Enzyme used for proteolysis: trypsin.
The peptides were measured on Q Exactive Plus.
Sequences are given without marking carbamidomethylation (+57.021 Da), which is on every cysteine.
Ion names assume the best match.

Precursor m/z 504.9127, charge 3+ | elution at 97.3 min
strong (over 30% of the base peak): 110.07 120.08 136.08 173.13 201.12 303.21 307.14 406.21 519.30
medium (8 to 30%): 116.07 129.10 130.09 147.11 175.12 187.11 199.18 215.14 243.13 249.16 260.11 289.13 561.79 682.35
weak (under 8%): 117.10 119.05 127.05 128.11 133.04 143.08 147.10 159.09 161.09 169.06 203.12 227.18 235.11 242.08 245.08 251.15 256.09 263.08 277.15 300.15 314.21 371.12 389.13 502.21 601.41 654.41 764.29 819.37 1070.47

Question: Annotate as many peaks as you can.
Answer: 147.11 (y1 +K), 307.14 (y2 +C), 406.21 (y3 +V), 519.30 (y4 +L), 682.35 (y5 +Y), 1070.47 (y9), 201.12 (b2 +SI), 314.21 (b3 +L), 129.10 (y1-H2O), 130.09 (y1-NH3), 289.13 (y2-H2O), 173.13 (a2), 199.18 (internal IL-CO), 215.14 (internal LE-CO), 227.18 (internal IL), 243.13 (internal LE), 245.08 (internal DE), 249.16 (internal YL-CO), 260.11 (internal VC), 277.15 (internal YL), 300.15 (internal LEG), 389.13 (internal EGSD), 133.04 (immonium C(cam)), 136.08 (immonium Y)

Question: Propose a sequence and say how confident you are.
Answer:
1. SILEGSDEYLVCK: 99%

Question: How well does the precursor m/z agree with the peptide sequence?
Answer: That is an error of -1.0 ppm, since the calculated m/z is 504.9132.

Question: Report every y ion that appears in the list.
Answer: y1, y2, y3, y4, y5 and y9.

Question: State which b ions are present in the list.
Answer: b2 and b3.